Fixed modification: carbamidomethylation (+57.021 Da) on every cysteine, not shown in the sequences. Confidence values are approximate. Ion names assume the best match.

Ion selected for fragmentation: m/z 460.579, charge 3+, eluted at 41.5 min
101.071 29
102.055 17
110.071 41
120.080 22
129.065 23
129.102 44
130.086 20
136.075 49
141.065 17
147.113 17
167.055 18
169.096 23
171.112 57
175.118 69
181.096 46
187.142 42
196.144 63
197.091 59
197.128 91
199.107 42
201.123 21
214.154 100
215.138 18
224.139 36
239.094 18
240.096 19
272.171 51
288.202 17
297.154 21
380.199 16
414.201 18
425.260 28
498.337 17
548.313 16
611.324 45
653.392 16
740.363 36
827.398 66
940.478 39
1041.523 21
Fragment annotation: 175.118 -> y_1 +R, 288.202 -> y_2 +L, 425.260 -> y_3 +H, 611.324 -> y_5 +GE, 740.363 -> y_6 +E, 827.398 -> y_7 +S, 414.201 -> y_7²⁺, 940.478 -> y_8 +L, 1041.523 -> y_9 +T, 380.199 -> y_10³⁺ +P, 224.139 -> b_2-H2O, 101.071 -> a_1, 214.154 -> a_2, 102.055 -> immonium E, 110.071 -> immonium H
Candidates, best first:
#1 QLPTLSEGEHLR (99%)
Mods: none

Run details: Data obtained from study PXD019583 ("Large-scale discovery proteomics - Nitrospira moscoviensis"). Sample: Nitrospira moscoviensis. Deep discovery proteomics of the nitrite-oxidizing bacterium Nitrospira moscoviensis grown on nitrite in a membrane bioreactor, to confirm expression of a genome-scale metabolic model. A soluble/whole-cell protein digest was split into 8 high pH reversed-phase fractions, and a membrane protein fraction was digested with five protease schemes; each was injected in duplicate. Sample details: run type: fraction series; strain: M-1; genome: NZ_CP011801.1; material: cells; medium: NOB mineral salts medium with nitrite; setting: membrane bioreactor, steady state; extract: soluble protein fraction, high pH reversed-phase fractionated; fraction: high pH fraction 3. Protein cleavage by trypsin. The mass spectrometer used for acquisition was Q Exactive.